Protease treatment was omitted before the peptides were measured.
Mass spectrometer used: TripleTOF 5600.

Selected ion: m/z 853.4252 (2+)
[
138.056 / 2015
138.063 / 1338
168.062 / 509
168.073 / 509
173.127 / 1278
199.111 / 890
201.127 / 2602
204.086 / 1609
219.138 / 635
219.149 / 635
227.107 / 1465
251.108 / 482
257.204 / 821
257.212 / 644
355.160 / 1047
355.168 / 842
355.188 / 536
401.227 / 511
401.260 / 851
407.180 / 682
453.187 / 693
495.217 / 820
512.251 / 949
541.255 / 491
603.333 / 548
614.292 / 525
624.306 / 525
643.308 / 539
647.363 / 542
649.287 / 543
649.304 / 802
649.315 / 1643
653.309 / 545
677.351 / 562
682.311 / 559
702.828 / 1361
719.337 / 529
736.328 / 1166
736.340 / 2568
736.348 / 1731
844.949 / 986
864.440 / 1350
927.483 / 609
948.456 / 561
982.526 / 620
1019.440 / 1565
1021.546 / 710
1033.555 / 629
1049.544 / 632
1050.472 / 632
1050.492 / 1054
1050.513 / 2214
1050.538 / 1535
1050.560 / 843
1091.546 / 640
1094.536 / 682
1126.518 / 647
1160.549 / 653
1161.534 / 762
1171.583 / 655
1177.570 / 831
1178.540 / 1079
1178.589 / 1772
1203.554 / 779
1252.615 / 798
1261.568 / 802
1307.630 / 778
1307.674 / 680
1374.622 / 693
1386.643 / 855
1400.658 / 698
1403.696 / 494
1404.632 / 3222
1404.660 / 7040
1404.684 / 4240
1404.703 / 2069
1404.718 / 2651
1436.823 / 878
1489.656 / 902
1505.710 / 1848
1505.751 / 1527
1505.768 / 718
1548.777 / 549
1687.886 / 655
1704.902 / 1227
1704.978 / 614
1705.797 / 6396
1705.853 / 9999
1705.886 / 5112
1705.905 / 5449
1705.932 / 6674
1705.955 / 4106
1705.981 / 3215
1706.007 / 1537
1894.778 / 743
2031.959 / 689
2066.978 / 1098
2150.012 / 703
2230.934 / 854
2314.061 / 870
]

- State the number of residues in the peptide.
  A total of 14 residues.

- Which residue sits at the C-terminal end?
  Serine [S].

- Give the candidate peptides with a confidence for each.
  SLTPEQWKSHRSYS (confidence 99%)

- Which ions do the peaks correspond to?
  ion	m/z
y11	1404.660
b2	201.127
y6	736.340
y8	1050.513
y12	1505.710
y9	1178.589
y11++	702.828
y7	864.440
a2	173.127
internal PEQ	355.160
y4	512.251
y11-H2O	1386.643
b10-NH3	1177.570
y4-NH3	495.217
y5	649.304
y10	1307.630
y9-NH3	1161.534
y9-H2O	1160.549

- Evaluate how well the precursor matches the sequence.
  Against the calculated m/z of 853.4183, the error is +8.1 ppm.